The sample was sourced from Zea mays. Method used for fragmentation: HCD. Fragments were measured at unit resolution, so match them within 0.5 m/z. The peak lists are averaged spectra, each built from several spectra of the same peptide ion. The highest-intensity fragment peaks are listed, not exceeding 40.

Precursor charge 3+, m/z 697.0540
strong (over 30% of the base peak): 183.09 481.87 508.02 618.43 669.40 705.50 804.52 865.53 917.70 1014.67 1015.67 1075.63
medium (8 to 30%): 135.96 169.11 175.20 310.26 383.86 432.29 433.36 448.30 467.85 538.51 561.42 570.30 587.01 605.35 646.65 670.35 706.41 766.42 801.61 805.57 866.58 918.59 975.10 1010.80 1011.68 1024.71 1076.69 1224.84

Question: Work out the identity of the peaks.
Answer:
ion	m/z
b2-H2O	169.11
y1	175.20
b7²⁺	383.86
y4	448.30
b9²⁺	481.87
y10²⁺	508.02
b10²⁺	538.51
y5	561.42
b5	570.30
b11²⁺	587.01
y6	618.43
b6	669.40
b6 M+1	670.35
y7	705.50
y7 M+1	706.41
b7	766.42
y8	804.52
y8 M+1	805.57
b8	865.53
b8 M+1	866.58
y9	917.70
y9 M+1	918.59
y10	1014.67
y10 M+1	1015.67
b10	1075.63
b10 M+1	1076.69
y12	1224.84

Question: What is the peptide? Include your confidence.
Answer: GEM[Oxidation]HVVPVPLPLVSGLSSVR
Probability: 99%

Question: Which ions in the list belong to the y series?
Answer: y1, y4, y5, y6, y7, y8, y9, y10 and y12.